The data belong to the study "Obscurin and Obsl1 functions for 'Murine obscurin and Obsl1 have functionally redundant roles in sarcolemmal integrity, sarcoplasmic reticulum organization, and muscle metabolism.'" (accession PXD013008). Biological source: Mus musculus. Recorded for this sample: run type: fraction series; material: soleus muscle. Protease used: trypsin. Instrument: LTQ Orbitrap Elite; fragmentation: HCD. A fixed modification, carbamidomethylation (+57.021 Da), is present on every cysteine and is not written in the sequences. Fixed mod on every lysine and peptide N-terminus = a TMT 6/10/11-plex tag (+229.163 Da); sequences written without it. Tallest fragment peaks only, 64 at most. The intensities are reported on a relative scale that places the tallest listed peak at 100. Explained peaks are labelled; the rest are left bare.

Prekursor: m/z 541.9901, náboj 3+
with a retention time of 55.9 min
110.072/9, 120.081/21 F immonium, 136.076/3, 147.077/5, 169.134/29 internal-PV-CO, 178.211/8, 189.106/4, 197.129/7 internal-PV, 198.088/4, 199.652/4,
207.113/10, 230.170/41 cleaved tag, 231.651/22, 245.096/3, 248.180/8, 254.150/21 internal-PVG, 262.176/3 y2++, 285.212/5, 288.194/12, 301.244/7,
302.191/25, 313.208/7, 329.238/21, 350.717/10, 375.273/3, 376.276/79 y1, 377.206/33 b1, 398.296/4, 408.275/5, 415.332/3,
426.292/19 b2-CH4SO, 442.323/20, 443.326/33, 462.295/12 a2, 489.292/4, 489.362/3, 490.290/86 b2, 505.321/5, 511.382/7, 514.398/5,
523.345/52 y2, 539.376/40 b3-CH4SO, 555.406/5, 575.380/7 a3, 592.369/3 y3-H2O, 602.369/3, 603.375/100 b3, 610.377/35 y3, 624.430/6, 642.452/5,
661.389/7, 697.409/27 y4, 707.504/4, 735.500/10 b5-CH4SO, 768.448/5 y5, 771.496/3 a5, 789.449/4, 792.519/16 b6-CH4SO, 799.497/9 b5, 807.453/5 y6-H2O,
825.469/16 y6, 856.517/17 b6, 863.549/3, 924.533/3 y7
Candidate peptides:
1. M(ox)ILPVGASSFK | very strong
Modified residues: oxidation on M1 | Backbone bonds with an ion: 10 of 10 | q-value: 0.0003 | Protein: Beta-enolase (Eno3, P21550) | Protein positions: 169-179 | Order not fixed by the main ion series: none